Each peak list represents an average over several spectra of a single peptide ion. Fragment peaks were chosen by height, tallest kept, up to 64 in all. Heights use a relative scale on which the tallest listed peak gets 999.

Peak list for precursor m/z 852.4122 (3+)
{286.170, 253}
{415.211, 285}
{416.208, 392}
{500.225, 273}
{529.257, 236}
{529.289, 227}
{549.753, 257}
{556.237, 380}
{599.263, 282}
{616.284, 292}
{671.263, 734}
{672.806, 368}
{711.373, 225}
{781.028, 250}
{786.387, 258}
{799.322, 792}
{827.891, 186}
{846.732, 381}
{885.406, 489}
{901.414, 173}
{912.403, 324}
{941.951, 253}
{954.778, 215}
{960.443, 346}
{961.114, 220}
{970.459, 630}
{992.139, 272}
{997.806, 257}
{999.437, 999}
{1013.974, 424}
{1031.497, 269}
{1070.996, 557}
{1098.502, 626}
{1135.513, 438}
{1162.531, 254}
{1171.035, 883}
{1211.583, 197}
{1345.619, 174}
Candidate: TLAENSGLDTQDVIVSLQN[Deamidated]EHDR
Probability correct: 0.98
Other contenders: -
Molecular formula: C105H171N31O43
Bond coverage: 15 of 22
Annotation: 999.437 -> y8+, 1171.035 -> y21++, 799.322 -> y6+, 671.263 -> y5+, 970.459 -> y17++, 1098.502 -> y9+, 1070.996 -> y19++, 885.406 -> y15++, 1135.513 -> y20++, 1013.974 -> y18++, 846.732 -> precursor-NH3+++, 556.237 -> y4+, 912.403 -> y7+, 616.284 -> b6+, 415.211 -> b4+, 599.263 -> b6-NH3+, 500.225 -> y8++, 786.387 -> b8+, 549.753 -> y9++, 1162.531 -> y21-NH3++, 286.170 -> b3+, 941.951 -> y16++, 781.028 -> y21+++, 529.257 -> b5+, 1211.583 -> y10+, 827.891 -> y14++, 901.414 -> b9+

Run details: The sample was taken from Zea mays. The experiment used CID for fragmentation.